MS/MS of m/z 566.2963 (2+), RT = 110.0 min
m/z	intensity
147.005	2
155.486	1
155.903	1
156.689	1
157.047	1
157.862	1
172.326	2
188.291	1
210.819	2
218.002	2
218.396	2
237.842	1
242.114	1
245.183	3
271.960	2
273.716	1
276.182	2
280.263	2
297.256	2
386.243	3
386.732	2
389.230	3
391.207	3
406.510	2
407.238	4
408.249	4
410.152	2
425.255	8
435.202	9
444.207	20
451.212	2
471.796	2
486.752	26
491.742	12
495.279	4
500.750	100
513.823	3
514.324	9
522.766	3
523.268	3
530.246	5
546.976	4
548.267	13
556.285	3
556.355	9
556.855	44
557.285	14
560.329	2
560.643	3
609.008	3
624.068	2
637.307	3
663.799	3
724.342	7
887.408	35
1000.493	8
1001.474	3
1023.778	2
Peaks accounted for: y2+ 245.183, y3+ 408.249, y4+ 495.279, b5+ 637.307, b6+ 724.342, b7+ 887.408, b7++ 444.207, b8+ 1000.493, b8++ 500.750, b4-H2O+ 548.267, b7-H2O++ 435.202, b8-H2O++ 491.742, p-H2O++ 557.285
Peptide: M(ox)RYVASYLL
P(correct): 0.99
Elemental formula: C52H82N12O14S
Error: -1.2 ppm
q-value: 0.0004
Protein: Large ribosomal subunit protein P2 (RPLP2, P05387)
Residues: 1-9
Residues whose order the peaks leave open: M1-A5

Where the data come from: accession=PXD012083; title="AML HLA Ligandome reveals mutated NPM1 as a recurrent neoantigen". The origin of the sample is Homo sapiens. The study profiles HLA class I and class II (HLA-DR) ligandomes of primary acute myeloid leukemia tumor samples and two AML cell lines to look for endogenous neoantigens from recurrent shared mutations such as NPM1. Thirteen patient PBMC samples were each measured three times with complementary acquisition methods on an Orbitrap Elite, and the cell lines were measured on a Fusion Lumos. Experimental condition: material: peripheral blood mononuclear cells; clinical group: acute myeloid leukemia; extract: HLA-bound peptides (immunoprecipitation). The workflow contained no protease digestion step. Fragmentation used: CID.